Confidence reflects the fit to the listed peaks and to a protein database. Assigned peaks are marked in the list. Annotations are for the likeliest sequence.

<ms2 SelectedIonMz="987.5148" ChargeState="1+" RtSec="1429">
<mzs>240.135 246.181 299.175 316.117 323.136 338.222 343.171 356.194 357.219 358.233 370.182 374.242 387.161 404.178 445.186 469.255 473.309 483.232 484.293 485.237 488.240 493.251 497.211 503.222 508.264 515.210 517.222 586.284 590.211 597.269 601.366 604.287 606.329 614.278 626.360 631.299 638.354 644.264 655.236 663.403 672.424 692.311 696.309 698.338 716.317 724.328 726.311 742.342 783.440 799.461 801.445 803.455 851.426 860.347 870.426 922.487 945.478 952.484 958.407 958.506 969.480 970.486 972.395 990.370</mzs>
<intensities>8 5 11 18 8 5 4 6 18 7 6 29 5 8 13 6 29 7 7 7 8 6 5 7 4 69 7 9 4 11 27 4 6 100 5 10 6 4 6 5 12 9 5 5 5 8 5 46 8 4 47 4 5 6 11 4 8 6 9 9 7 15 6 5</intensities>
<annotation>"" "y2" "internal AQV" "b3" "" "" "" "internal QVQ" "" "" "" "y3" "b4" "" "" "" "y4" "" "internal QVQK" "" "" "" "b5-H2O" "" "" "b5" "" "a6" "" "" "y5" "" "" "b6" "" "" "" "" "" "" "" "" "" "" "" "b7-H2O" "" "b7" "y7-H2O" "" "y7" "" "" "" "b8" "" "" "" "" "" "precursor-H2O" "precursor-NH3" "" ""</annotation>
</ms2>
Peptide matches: {"ADEAQVQKV": "99%"}
Elemental formula: C41H70N12O16 | Calculated mass: 986.5033 Da | Share of listed intensity explained: 61% | Bond coverage: 7 of 8 | Protein match: Carboxypeptidase A1 (CPA1, P15085) | Order taken from the database: A1-D2

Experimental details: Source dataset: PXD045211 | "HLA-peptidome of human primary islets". Taxonomy: Homo sapiens. Recorded for this sample: material: pancreatic islets; clinical group: non-diabetic donor; treatment: none (untreated); extract: HLA class I-bound peptides (W6/32 immunoprecipitation). Enzyme field: none; sample not digested. MS instrument: timsTOF SCP.